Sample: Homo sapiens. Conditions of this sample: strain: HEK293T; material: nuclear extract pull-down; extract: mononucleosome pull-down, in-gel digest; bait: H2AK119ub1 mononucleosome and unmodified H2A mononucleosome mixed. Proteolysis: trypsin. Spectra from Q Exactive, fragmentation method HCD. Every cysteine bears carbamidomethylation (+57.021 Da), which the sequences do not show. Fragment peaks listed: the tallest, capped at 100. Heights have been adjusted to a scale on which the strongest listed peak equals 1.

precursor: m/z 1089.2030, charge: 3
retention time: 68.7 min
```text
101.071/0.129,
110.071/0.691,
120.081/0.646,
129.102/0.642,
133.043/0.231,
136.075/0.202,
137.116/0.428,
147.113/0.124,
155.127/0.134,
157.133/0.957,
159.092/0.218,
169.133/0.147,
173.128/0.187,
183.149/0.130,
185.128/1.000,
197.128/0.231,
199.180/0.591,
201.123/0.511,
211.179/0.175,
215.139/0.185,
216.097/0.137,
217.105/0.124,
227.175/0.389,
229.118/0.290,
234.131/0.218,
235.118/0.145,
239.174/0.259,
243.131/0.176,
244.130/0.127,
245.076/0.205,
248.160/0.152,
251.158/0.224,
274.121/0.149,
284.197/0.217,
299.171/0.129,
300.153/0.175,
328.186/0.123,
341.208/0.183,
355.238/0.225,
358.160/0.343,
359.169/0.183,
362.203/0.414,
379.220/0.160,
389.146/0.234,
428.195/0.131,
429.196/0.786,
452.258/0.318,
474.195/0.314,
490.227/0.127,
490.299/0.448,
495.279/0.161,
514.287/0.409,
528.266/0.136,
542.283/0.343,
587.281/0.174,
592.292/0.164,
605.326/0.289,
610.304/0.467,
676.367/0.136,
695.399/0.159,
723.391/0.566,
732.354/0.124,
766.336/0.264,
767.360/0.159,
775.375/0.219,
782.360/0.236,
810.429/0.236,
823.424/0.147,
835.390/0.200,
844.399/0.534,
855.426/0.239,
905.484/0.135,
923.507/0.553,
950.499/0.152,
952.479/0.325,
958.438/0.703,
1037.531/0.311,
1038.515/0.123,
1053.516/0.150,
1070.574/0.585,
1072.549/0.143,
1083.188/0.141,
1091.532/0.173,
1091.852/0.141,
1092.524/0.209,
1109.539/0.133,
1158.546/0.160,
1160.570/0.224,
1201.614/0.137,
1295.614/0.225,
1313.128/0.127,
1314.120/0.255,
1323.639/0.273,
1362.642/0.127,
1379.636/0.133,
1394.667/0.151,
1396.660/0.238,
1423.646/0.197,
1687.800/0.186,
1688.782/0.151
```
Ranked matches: {"ALEDLVDFKELFSAPGHTEESMTIDKNTK": "high"}
Calculated monoisotopic mass: 3264.5860 Da | Precursor error: +0.4 ppm | Matched intensity: 39% | Backbone bonds with an ion: 16 of 28 | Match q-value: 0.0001 | Source protein: Proliferation marker protein Ki-67 (MKI67, P46013) | Position in protein: 2555-2583 | Precursor neutral mass: 3264.587 Da
Labelled peaks:
- imm(H), 110.071
- imm(F), 120.081
- y1-H2O, 129.102
- y1, 147.113
- a2, 157.133
- b2, 185.128
- y2, 248.160
- int DLV, 328.186
- int LED, 358.160
- y3, 362.203
- b4, 429.196
- y4, 490.299
- a5, 514.287
- b5, 542.283
- y5, 605.326
- y13²⁺, 767.360
- y15-H2O²⁺, 835.390
- y15²⁺, 844.399
- y8, 950.499
- y9, 1037.531
- y19²⁺, 1053.516
- precursor-H2O³⁺, 1083.188
- b21²⁺, 1158.546
- b10, 1160.570
- y11, 1295.614
- y23²⁺, 1313.128
- y24²⁺, 1362.642
- y12-NH3, 1379.636
- y12, 1396.660
- y15, 1687.800